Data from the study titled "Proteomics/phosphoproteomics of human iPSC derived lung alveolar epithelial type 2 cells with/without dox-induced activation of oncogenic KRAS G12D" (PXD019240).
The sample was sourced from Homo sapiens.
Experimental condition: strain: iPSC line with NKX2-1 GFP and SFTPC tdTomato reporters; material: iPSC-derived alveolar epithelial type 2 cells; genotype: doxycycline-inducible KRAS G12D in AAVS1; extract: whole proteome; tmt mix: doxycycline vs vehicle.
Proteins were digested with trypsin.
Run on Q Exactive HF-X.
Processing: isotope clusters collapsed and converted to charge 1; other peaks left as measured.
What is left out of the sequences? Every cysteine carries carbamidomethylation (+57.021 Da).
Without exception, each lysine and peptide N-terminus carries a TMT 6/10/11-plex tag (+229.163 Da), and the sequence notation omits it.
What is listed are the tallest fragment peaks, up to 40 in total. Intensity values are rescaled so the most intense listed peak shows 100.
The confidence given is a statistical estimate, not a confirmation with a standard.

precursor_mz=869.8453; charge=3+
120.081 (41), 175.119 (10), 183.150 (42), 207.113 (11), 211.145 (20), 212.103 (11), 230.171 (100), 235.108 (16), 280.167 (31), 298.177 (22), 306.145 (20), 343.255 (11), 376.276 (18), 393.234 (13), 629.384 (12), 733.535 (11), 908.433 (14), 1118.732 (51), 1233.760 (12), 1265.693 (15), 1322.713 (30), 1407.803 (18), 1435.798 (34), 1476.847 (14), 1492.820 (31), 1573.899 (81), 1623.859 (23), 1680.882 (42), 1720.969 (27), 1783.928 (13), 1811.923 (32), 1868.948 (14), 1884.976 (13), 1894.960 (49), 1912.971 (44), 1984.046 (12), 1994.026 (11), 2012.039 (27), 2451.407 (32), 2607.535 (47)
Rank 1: IQQLVKEFFNGKEPSR
ID confidence: uncertain
Not ruled out: LSLLHSHLSPENRCKK with an M+1 precursor - outside chance
More than one peptide fits the precursor and some of the fragments.
Ion assignments under the best match: 120.081 = Imm-F; 175.119 = y1; 230.171 = intact tag; 343.255 = b1; 2607.535 = precursor